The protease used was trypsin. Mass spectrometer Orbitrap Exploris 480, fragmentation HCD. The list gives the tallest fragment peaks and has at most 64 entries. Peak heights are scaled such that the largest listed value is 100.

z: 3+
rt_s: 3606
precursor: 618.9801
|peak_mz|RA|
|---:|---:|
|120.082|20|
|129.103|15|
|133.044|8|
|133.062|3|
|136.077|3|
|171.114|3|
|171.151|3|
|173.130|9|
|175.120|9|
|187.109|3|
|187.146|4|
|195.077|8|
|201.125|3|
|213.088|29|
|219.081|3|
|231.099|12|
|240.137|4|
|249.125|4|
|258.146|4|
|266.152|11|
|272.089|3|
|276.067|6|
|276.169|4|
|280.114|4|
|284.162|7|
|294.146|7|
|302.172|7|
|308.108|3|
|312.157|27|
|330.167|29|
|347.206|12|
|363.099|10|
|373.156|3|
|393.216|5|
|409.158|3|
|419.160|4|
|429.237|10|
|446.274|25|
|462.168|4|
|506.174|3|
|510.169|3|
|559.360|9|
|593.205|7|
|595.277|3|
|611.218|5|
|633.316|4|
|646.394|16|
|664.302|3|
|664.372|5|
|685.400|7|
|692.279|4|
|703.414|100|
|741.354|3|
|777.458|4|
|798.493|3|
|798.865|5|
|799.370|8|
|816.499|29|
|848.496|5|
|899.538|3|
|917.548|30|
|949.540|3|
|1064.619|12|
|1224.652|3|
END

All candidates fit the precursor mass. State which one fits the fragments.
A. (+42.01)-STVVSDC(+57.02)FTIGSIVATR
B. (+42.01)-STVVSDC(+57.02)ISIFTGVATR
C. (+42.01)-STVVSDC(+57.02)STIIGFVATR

(A)
Tally of matched b and y ions: 14 for A, 9 for B and 9 for C.

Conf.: 99%
Annotated peaks: {"imm(F)": 120.082, "imm(C(cam))": 133.044, "internal-IG": 171.114, "internal-TV-CO": 173.130, "y(1)": 175.120, "internal-VS": 187.109, "internal-TV": 201.125, "b(2)-H2O": 213.088, "b(2)": 231.099, "internal-IGS-H2O": 240.137, "internal-FT": 249.125, "internal-IGS": 258.146, "internal-DC(+57.02)": 276.067, "y(2)": 276.169, "internal-C(+57.02)F-CO": 280.114, "a(3)": 302.172, "internal-C(+57.02)F": 308.108, "b(3)-H2O": 312.157, "b(3)": 330.167, "y(3)": 347.206, "internal-SDC(+57.02)": 363.099, "internal-C(+57.02)FT": 409.158, "b(4)": 429.237, "y(4)": 446.274, "internal-VSDC(+57.02)": 462.168, "internal-SDC(+57.02)F": 510.169, "y(5)": 559.360, "y(6)": 646.394, "y(7)-H2O": 685.400, "y(7)": 703.414, "y(8)-H2O": 798.493, "y(8)": 816.499, "y(9)-H2O": 899.538, "y(9)": 917.548, "y(10)": 1064.619, "y(11)": 1224.652}